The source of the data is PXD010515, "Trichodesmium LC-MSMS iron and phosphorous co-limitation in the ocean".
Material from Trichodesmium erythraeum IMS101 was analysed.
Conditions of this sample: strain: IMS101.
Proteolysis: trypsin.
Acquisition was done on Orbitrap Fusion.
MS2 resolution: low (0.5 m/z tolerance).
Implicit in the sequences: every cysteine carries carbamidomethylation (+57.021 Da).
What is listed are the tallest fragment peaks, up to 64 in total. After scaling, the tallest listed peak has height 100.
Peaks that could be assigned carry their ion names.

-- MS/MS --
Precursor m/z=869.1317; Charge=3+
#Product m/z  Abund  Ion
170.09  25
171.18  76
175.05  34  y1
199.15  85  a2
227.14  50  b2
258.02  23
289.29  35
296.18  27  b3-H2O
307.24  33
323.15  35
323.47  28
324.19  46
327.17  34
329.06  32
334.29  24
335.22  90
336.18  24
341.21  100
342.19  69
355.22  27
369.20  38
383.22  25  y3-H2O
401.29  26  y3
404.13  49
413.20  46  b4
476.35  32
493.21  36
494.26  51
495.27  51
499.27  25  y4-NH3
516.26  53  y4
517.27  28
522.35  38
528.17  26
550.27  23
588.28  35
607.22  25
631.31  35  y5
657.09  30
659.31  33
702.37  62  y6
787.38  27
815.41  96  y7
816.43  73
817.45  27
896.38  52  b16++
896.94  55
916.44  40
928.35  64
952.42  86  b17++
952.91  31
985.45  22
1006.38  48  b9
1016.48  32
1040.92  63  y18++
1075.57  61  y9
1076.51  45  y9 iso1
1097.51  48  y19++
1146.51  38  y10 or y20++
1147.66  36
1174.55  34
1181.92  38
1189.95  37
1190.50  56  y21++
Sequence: LLSVINDQTPVQEAFIIADDILR, carrying a sodium ion in place of a proton (+21.982 Da) at an undetermined site
Match confidence: very likely, 90%
Source protein: Cell division protein FtsZ (ftsZ, Q10Y59)
Species: Trichodesmium erythraeum
Precursor neutral mass: 2604.373 Da